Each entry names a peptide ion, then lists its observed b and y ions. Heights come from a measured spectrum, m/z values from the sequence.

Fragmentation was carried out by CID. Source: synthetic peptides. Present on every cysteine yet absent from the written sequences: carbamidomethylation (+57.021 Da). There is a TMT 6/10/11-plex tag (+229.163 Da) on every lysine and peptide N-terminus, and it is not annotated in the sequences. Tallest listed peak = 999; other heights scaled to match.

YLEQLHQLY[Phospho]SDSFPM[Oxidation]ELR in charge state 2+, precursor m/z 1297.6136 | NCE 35
moz: 393.234 | ab: 150 | annotation: b1
moz: 417.246 | ab: 40 | annotation: y3
moz: 506.318 | ab: 160 | annotation: b2
moz: 564.281 | ab: 20 | annotation: y4
moz: 635.360 | ab: 370 | annotation: b3
moz: 661.334 | ab: 480 | annotation: y5
moz: 670.765 | ab: 10 | annotation: y10 2+
moz: 727.307 | ab: 20 | annotation: y11 2+
moz: 763.419 | ab: 579 | annotation: b4
moz: 791.336 | ab: 20 | annotation: y12 2+
moz: 808.402 | ab: 150 | annotation: y6
moz: 850.400 | ab: 110 | annotation: b11 2+
moz: 859.866 | ab: 50 | annotation: y13 2+
moz: 876.503 | ab: 679 | annotation: b5
moz: 893.916 | ab: 30 | annotation: b12 2+
moz: 895.434 | ab: 999 | annotation: y7
moz: 916.408 | ab: 20 | annotation: y14 2+
moz: 967.450 | ab: 70 | annotation: b13 2+
moz: 980.437 | ab: 50 | annotation: y15 2+
moz: 1010.461 | ab: 150 | annotation: y8
moz: 1013.562 | ab: 539 | annotation: b6
moz: 1015.977 | ab: 120 | annotation: b14 2+
moz: 1044.958 | ab: 50 | annotation: y16 2+
moz: 1089.495 | ab: 30 | annotation: b15 2+
moz: 1097.493 | ab: 260 | annotation: y9
moz: 1101.500 | ab: 120 | annotation: y17 2+
moz: 1141.620 | ab: 490 | annotation: b7
moz: 1154.016 | ab: 40 | annotation: b16 2+
moz: 1210.558 | ab: 200 | annotation: b17 2+
moz: 1254.704 | ab: 539 | annotation: b8
moz: 1340.523 | ab: 170 | annotation: y10
moz: 1453.607 | ab: 200 | annotation: y11
moz: 1497.734 | ab: 240 | annotation: b9
moz: 1581.666 | ab: 20 | annotation: y12
moz: 1584.766 | ab: 40 | annotation: b10
moz: 1699.793 | ab: 999 | annotation: b11
moz: 1718.724 | ab: 280 | annotation: y13
moz: 1786.825 | ab: 30 | annotation: b12
moz: 1831.808 | ab: 110 | annotation: y14
moz: 1933.893 | ab: 240 | annotation: b13
moz: 1959.867 | ab: 20 | annotation: y15

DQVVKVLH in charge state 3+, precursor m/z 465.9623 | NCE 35
moz: 156.077 | ab: 100 | annotation: y1
moz: 269.161 | ab: 40 | annotation: y2
moz: 345.197 | ab: 20 | annotation: b1
moz: 363.247 | ab: 10 | annotation: y4 2+
moz: 368.229 | ab: 20 | annotation: y3
moz: 473.256 | ab: 20 | annotation: b2
moz: 514.829 | ab: 160 | annotation: b5 2+
moz: 526.345 | ab: 20 | annotation: y7 2+
moz: 564.363 | ab: 300 | annotation: b6 2+
moz: 572.324 | ab: 30 | annotation: b3
moz: 620.905 | ab: 999 | annotation: b7 2+

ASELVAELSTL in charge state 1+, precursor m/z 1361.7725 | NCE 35
moz: 388.239 | ab: 10 | annotation: b2
moz: 517.282 | ab: 200 | annotation: b3
moz: 630.366 | ab: 320 | annotation: b4
moz: 729.434 | ab: 509 | annotation: b5
moz: 800.472 | ab: 400 | annotation: b6
moz: 929.514 | ab: 999 | annotation: b7
moz: 1042.598 | ab: 929 | annotation: b8
moz: 1129.630 | ab: 470 | annotation: b9
moz: 1230.678 | ab: 90 | annotation: b10

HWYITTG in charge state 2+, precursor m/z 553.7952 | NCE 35
moz: 177.087 | ab: 86 | annotation: y2
moz: 278.135 | ab: 190 | annotation: y3
moz: 367.229 | ab: 121 | annotation: b1
moz: 391.219 | ab: 69 | annotation: y4
moz: 415.232 | ab: 775 | annotation: b4 2+
moz: 465.755 | ab: 844 | annotation: b5 2+
moz: 516.279 | ab: 362 | annotation: b6 2+
moz: 716.372 | ab: 379 | annotation: b3
moz: 740.361 | ab: 34 | annotation: y6
moz: 829.456 | ab: 999 | annotation: b4
moz: 930.503 | ab: 258 | annotation: b5

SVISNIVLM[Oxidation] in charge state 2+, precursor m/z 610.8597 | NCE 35
moz: 279.137 | ab: 500 | annotation: y2
moz: 378.206 | ab: 210 | annotation: y3
moz: 416.271 | ab: 20 | annotation: b2
moz: 491.290 | ab: 30 | annotation: y4
moz: 529.355 | ab: 100 | annotation: b3
moz: 616.387 | ab: 10 | annotation: b4
moz: 692.365 | ab: 40 | annotation: y6
moz: 730.430 | ab: 50 | annotation: b5
moz: 805.449 | ab: 10 | annotation: y7
moz: 843.514 | ab: 410 | annotation: b6
moz: 942.582 | ab: 999 | annotation: b7
moz: 1055.666 | ab: 619 | annotation: b8

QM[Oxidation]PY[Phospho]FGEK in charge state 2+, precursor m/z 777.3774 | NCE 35
moz: 358.229 | ab: 430 | annotation: b1
moz: 376.276 | ab: 170 | annotation: y1
moz: 505.318 | ab: 529 | annotation: y2
moz: 525.249 | ab: 10 | annotation: y6 2+
moz: 562.340 | ab: 60 | annotation: y3
moz: 598.767 | ab: 20 | annotation: y7 2+
moz: 602.317 | ab: 10 | annotation: b3
moz: 709.408 | ab: 50 | annotation: y4
moz: 845.347 | ab: 10 | annotation: b4
moz: 952.438 | ab: 60 | annotation: y5
moz: 992.415 | ab: 20 | annotation: b5
moz: 1049.491 | ab: 999 | annotation: y6
moz: 1178.479 | ab: 190 | annotation: b7
moz: 1196.526 | ab: 150 | annotation: y7

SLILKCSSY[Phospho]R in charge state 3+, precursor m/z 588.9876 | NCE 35
moz: 175.119 | ab: 120 | annotation: y1
moz: 317.202 | ab: 330 | annotation: b1
moz: 376.625 | ab: 50 | annotation: y5 2+
moz: 418.149 | ab: 80 | annotation: y2
moz: 430.286 | ab: 450 | annotation: b2
moz: 505.181 | ab: 150 | annotation: y3
moz: 507.360 | ab: 809 | annotation: b5 2+
moz: 543.370 | ab: 709 | annotation: b3
moz: 555.254 | ab: 200 | annotation: y6 2+
moz: 592.213 | ab: 40 | annotation: y4
moz: 611.796 | ab: 529 | annotation: y7 2+
moz: 630.891 | ab: 649 | annotation: b7 2+
moz: 656.454 | ab: 370 | annotation: b4
moz: 668.338 | ab: 450 | annotation: y8 2+
moz: 674.407 | ab: 869 | annotation: b8 2+
moz: 724.880 | ab: 470 | annotation: y9 2+
moz: 752.243 | ab: 220 | annotation: y5
moz: 795.922 | ab: 999 | annotation: b9 2+
moz: 1013.712 | ab: 10 | annotation: b5
moz: 1109.501 | ab: 10 | annotation: y6
moz: 1173.743 | ab: 10 | annotation: b6
moz: 1222.585 | ab: 40 | annotation: y7

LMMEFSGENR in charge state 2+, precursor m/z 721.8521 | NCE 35
moz: 289.162 | ab: 539 | annotation: y2
moz: 343.254 | ab: 500 | annotation: b1
moz: 474.295 | ab: 380 | annotation: b2
moz: 475.226 | ab: 120 | annotation: y4
moz: 562.258 | ab: 120 | annotation: y5
moz: 605.335 | ab: 300 | annotation: b3
moz: 709.326 | ab: 589 | annotation: y6
moz: 734.378 | ab: 649 | annotation: b4
moz: 838.369 | ab: 260 | annotation: y7
moz: 881.446 | ab: 370 | annotation: b5
moz: 968.478 | ab: 260 | annotation: b6
moz: 969.409 | ab: 470 | annotation: y8
moz: 1025.500 | ab: 170 | annotation: b7
moz: 1100.450 | ab: 809 | annotation: y9
moz: 1154.542 | ab: 999 | annotation: b8
moz: 1268.585 | ab: 270 | annotation: b9

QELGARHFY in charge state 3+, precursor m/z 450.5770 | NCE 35
moz: 182.081 | ab: 60 | annotation: y1
moz: 329.150 | ab: 140 | annotation: y2
moz: 358.229 | ab: 20 | annotation: b1
moz: 375.688 | ab: 30 | annotation: y6 2+
moz: 432.230 | ab: 240 | annotation: y7 2+
moz: 442.761 | ab: 100 | annotation: b6 2+
moz: 487.271 | ab: 230 | annotation: b2
moz: 511.291 | ab: 999 | annotation: b7 2+
moz: 584.825 | ab: 310 | annotation: b8 2+
moz: 600.355 | ab: 20 | annotation: b3
moz: 622.310 | ab: 10 | annotation: y4
moz: 657.377 | ab: 10 | annotation: b4
moz: 693.347 | ab: 20 | annotation: y5
moz: 750.368 | ab: 70 | annotation: y6
moz: 884.515 | ab: 10 | annotation: b6